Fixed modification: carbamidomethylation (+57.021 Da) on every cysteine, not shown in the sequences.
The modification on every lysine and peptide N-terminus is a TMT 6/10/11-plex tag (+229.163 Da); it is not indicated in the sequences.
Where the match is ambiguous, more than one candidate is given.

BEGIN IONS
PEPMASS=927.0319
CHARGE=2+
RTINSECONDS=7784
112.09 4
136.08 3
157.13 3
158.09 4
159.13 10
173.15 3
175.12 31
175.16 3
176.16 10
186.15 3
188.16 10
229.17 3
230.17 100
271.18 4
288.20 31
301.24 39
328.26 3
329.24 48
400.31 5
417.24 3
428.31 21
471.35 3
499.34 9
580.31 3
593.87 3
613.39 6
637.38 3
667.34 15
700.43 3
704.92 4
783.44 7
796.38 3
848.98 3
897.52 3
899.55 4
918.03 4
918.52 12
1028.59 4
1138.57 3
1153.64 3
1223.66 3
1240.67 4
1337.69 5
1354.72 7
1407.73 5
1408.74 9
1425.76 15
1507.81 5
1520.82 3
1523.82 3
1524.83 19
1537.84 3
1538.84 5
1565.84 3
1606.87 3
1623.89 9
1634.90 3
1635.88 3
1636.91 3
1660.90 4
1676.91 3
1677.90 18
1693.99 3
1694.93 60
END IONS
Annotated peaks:
- y1, 175.12
- y2, 288.20
- y3, 417.24
- y4, 580.31
- y5, 667.34
- y6, 796.38
- y7, 1153.64
- y8, 1240.67
- y9, 1354.72
- y10, 1425.76
- y11, 1524.83
- b1, 329.24
- b2, 428.31
- b3, 499.34
- b4, 613.39
- b5, 700.43
- b7^2+, 593.87
- b8^2+, 637.38
- b10^2+, 783.44
- y1-NH3, 158.09
- y2-NH3, 271.18
- y9-NH3, 1337.69
- y10-H2O, 1407.73
- y10-NH3, 1408.74
- y11-NH3, 1507.81
- a1, 301.24
- a2, 400.31
- a3, 471.35
- p-H2O^2+, 918.03
- p-NH3^2+, 918.52
- imm R-NH3, 112.09
- imm Y, 136.08
- cleaved tag, 230.17
Peptide call: VVANSKESYELR (confidence 99%)
Mods: only the fixed ones | Elemental formula: C76[13C]8H139N19[15N]2O25 | Theoretical neutral mass: 1852.0460 Da | Matched intensity: 69% | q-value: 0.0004 | Protein: Large ribosomal subunit protein eL22 (Rpl22, P67984) | Organism: Mus musculus | Order not shown by the fragments: none

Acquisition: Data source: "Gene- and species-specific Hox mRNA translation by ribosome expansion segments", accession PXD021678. Taxonomy: Mus musculus. The study asks how a stem-loop in the 5' UTR of mouse Hoxa9 mRNA recruits ribosomes through rRNA expansion segment ES9S. RNA-protein complexes were pulled down with 4xS1m-aptamer fusion RNAs (Hoxa9 elements P3 and P4 in C3H/10T1/2 cell lysate; Hoxa9 IRES180 and an unrelated viral IRES in E11.5 embryo lysate) against an aptamer-only control, and quantified by TMT 6plex. Experimental condition: strain: C3H/10T1/2; material: cell lysate; extract: 4xS1m aptamer RNA pulldown, RNase A eluate. The protease here was trypsin. The instrument was LTQ Orbitrap Elite, and the fragmentation method was HCD.